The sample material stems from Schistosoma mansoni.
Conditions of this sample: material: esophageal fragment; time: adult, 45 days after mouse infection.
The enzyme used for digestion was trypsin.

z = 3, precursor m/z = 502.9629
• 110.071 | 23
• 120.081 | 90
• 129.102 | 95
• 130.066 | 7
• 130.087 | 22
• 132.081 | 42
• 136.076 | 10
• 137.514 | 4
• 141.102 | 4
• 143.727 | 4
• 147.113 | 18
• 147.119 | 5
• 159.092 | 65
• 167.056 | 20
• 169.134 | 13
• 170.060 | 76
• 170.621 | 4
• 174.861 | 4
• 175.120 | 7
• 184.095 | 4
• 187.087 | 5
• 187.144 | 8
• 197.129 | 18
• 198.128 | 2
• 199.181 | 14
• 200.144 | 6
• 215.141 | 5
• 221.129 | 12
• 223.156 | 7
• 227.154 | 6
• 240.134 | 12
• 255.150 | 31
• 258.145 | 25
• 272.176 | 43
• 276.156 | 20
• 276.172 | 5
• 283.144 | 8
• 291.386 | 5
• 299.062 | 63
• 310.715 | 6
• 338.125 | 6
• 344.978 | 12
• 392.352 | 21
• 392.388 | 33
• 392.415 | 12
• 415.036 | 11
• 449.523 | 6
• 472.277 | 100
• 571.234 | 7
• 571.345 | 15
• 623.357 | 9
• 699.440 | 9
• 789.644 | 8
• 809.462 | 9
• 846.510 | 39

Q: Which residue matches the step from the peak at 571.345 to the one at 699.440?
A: Gap 128.095: lysine (K), residue mass 128.095.

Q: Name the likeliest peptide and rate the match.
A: WIITFFKVPVEK
Est. probability: 99%

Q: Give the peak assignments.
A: {"imm F": 120.08, "y1-H2O+": 129.10, "y1-NH3+": 130.09, "y1+": 147.11, "imm W": 159.09, "internal-VP-CO": 169.13, "internal-IT-CO": 187.14, "internal-VP": 197.13, "internal-IT": 215.14, "y2-H2O+": 258.15, "a2+": 272.18, "y2+": 276.16, "internal-FK": 276.17, "y4+": 472.28, "y5+": 571.35, "y6+": 699.44, "y7+": 846.51}

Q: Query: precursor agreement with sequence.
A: Expected m/z 502.9622; deviation +1.5 ppm.

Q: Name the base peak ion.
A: m/z 472.277 is identified as y4+, representing the last 4 residues (PVEK), charge 1+.

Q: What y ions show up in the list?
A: y1, y2, y4, y5, y6 and y7.

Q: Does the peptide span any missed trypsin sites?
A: Yes: after K7 (1 in all).